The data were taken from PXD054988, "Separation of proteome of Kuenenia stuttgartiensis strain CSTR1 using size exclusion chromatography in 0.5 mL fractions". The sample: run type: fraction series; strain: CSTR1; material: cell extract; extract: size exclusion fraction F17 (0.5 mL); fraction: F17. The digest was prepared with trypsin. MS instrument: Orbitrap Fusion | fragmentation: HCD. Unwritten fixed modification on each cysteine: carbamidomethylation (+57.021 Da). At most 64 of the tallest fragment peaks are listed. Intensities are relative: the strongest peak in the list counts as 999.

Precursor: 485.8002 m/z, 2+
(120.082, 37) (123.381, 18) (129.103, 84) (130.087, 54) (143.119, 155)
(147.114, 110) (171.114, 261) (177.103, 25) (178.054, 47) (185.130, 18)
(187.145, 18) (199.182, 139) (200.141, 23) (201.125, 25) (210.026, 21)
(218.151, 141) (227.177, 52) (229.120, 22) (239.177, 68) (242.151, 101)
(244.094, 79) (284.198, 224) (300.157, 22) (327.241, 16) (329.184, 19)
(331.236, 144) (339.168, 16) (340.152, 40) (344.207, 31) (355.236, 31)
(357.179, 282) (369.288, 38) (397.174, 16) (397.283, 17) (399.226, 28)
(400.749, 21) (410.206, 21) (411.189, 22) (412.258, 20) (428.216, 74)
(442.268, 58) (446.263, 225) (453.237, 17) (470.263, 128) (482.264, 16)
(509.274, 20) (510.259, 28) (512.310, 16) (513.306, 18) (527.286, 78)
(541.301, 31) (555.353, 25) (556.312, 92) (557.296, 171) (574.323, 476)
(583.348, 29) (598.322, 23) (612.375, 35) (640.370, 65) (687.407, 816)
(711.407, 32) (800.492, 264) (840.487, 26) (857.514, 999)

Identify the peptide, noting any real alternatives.
LGLLQDIAK (0.99)

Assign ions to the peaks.
147.11 [y1] | 218.15 [y2] | 331.24 [y3] | 446.26 [y4] | 574.32 [y5] | 687.41 [y6] | 344.21 [y6++] | 800.49 [y7] | 400.75 [y7++] | 857.51 [y8] | 171.11 [b2] | 284.20 [b3] | 397.28 [b4] | 640.37 [b6] | 129.10 [y1-H2O] | 130.09 [y1-NH3] | 200.14 [y2-H2O] | 201.13 [y2-NH3] | 556.31 [y5-H2O] | 557.30 [y5-NH3] | 840.49 [y8-NH3] | 143.12 [a2] | 369.29 [a4] | 612.38 [a6] | 185.13 [IA internal] | 199.18 [LL-CO internal] | 227.18 [LL internal] | 229.12 [DI internal] | 242.15 [LQ internal] | 244.09 [QD internal] | 300.16 [DIA internal] | 355.24 [LLQ internal] | 357.18 [LQD internal] | 412.26 [GLLQ internal] | 428.22 [QDIA internal] | 470.26 [LLQD internal]

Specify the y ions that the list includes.
y1, y2, y3, y4, y5, y6, y7 and y8.

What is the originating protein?
Chaperone protein HtpG (HtpG, Q1PZN3, Kuenenia stuttgartiensis), residues 348 to 356.

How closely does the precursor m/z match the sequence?
m/z calculated: 485.8002. Resulting error: 0.0 ppm.